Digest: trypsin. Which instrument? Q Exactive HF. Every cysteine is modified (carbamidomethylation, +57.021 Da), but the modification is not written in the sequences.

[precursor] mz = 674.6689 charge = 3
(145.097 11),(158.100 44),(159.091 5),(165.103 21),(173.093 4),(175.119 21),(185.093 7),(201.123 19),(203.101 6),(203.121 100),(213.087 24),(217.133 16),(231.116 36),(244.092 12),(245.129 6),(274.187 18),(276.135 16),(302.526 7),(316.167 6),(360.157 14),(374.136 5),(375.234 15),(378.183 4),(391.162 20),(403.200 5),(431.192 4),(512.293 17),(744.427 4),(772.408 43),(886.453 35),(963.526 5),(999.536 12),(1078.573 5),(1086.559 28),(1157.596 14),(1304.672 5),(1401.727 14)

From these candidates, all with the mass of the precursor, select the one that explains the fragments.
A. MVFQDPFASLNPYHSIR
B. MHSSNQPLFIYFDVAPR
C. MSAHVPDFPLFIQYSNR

(A)

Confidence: confident, 99%
Ions assigned: a2+ (203.121); y6+ (772.408); b2+ (231.116); y7+ (886.453); y9+ (1086.559); internal-DP (213.087); y1+ (175.119); internal-FQD (391.162); internal-SL (201.123); y4+ (512.293); internal-FQ (276.135); internal-PF-CO (217.133); y3+ (375.234); y12+ (1401.727); y10+ (1157.596); internal-DPF (360.157); y8+ (999.536); internal-QD (244.092); internal-DP-CO (185.093); internal-PFA (316.167); internal-PF (245.129); y11+ (1304.672); internal-PFAS (403.200); internal-DPFA (431.192); b3+ (378.183)